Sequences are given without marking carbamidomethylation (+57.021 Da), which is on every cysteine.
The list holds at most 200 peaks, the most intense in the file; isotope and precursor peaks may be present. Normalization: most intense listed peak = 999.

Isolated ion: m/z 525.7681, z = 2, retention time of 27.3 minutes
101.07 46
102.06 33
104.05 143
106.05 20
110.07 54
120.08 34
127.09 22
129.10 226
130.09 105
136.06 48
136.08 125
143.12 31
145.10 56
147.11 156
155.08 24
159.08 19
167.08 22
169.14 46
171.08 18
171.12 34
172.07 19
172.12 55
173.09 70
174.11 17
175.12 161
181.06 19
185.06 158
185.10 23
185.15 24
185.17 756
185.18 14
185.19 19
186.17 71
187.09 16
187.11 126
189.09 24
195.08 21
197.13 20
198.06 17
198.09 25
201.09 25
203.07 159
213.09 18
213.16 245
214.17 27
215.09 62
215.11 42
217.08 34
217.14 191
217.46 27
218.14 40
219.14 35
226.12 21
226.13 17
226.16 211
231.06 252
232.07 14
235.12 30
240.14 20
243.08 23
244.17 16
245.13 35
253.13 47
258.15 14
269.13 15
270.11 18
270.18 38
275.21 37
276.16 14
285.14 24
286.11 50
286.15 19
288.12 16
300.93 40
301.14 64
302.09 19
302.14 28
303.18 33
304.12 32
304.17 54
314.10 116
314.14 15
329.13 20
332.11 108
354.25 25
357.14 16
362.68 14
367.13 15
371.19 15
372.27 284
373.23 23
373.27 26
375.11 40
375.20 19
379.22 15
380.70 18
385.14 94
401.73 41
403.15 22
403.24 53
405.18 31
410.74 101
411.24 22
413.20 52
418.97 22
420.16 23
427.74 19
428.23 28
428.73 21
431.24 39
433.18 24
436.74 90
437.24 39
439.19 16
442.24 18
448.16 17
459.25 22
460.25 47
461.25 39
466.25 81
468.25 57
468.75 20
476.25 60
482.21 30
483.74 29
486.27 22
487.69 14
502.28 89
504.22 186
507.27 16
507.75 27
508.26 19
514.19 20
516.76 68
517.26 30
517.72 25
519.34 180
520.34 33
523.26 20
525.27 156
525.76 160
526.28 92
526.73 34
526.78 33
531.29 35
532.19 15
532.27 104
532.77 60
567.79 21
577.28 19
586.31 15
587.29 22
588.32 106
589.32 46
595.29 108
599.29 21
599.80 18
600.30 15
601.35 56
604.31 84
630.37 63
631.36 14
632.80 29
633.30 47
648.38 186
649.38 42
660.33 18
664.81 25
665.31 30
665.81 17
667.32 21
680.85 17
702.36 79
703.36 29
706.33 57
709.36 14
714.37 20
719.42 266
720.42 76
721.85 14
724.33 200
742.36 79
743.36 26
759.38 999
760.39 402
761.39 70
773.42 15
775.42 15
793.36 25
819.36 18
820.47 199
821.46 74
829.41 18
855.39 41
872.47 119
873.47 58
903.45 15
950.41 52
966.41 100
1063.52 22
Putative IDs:
* DDTAEFPKK - 99%
Chemical formula: C46H71N11O17
Precursor error: +17.8 ppm
Matched intensity: 28%
From protein: Glycosyltransferase family 2 protein (CKN69_00245, A0A2R7ZXP6)
Peak identities:
imm E	102.06
imm F	120.08
y1-H2O	129.10
y1-NH3	130.09
y1	147.11
a2	203.07
b2	231.06
b2 isotope	232.07
internal DTA-H2O	270.11
y2	275.21
internal DTA	288.12
internal TAE	302.14
a3	304.12
b3-H2O	314.10
b3	332.11
y3-H2O	354.25
y3	372.27
internal FPK	373.23
y3 isotope	373.27
b4-H2O	385.14
y7-H2O^2	401.73
b4	403.15
y7^2	410.74
y7^2 isotope	411.24
y8-H2O^2	459.25
y8^2	468.25
y8^2 isotope	468.75
internal EFPK	502.28
b5-H2O	514.19
prec-H2O^2	516.76
prec-H2O^2 isotope	517.26
y4	519.34
y4 isotope	520.34
prec^2	525.76
b5	532.19
y5-H2O	630.37
y5	648.38
y5 isotope	649.38
y6	719.42
y6 isotope	720.42
y7	820.47

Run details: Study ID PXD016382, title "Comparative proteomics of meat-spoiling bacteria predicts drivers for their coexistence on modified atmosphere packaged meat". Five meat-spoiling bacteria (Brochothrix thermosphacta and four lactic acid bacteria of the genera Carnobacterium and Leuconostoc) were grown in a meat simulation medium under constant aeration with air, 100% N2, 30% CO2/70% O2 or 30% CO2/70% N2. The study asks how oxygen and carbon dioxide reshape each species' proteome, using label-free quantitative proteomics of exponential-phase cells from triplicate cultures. The sample: material: bacterial cells; medium: meat simulation medium; time: exponential growth phase. The protease here was trypsin. Spectra were acquired by HCD fragmentation; the instrument was Q Exactive HF-X.